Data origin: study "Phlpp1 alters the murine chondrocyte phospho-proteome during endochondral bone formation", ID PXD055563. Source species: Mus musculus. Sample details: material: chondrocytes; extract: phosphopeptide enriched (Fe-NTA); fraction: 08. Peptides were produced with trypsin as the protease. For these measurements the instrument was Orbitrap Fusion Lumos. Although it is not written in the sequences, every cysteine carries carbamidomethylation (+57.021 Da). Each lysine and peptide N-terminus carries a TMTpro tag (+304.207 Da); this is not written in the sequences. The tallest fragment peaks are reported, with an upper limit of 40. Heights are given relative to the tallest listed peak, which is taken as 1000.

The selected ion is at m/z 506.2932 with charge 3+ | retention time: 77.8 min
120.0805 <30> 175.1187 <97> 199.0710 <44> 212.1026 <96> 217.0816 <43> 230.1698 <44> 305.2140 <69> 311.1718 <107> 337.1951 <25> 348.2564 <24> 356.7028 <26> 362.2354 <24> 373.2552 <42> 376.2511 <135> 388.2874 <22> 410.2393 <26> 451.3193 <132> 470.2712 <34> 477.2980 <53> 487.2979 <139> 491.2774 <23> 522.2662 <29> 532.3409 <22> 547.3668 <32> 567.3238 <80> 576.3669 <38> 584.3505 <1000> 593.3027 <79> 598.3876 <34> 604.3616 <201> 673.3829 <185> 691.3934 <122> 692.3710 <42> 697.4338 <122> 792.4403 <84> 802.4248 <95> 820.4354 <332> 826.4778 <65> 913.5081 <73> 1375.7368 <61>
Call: AEVSELPNVVR, probability 99%
Calculated mass: 1515.8581 Da; Share of listed intensity explained: 84%; From protein: Glycine--tRNA ligase (Gars1, Q9CZD3); Measured neutral mass: 1515.858 Da
Annotated peaks: y1 175.1187, internal-SE-H2O 199.0710, internal-PN 212.1026, internal-SE 217.0816, tag ion 305.2140, internal-PNV 311.1718, a1 348.2564, y3 373.2552, b1 376.2511, internal-PNVV 410.2393, y4-NH3 470.2712, a2 477.2980, y4 487.2979, y5-NH3 567.3238, a3 576.3669, y5 584.3505, b3 604.3616, b4-H2O 673.3829, b4 691.3934, y6 697.4338, a5 792.4403, b5-H2O 802.4248, b5 820.4354, y7 826.4778, y8 913.5081